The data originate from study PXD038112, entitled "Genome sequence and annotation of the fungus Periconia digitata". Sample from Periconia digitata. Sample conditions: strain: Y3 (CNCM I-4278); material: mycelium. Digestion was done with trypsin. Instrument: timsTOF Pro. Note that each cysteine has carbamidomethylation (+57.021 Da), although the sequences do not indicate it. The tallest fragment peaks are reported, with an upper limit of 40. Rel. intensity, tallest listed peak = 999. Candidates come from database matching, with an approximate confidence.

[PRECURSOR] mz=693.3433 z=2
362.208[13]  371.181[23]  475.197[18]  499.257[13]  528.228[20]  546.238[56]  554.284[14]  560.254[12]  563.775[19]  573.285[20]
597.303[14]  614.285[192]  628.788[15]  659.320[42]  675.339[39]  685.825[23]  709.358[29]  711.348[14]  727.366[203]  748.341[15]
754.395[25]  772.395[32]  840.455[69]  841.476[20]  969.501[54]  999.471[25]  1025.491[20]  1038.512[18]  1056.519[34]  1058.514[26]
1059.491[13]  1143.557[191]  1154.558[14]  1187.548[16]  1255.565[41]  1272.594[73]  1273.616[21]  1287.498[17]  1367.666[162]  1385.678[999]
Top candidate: LESSEIIN(deam)HNTK
How sure: 98%
Modifications: deamidation on N8
Matched intensity: 80%
Cleavages seen: 9 of 11
From protein: NADH-cytochrome b5 reductase (PDIGIT_LOCUS12754, A0A9W4UMU0)
Organism: Periconia digitata
Measured neutral mass: 1384.672 Da
Peak identities: y3+ = 362.208 | y4+ = 499.257 | b5-H2O+ = 528.228 | b5+ = 546.238 | y10-NH3++ = 563.775 | y5+ = 614.285 | b6+ = 659.320 | y6-H2O+ = 709.358 | y6+ = 727.366 | b7-H2O+ = 754.395 | b7+ = 772.395 | y7+ = 840.455 | y8+ = 969.501 | y9-H2O+ = 1038.512 | y9+ = 1056.519 | y10+ = 1143.557 | y11-NH3+ = 1255.565 | y11+ = 1272.594 | prec+ = 1385.678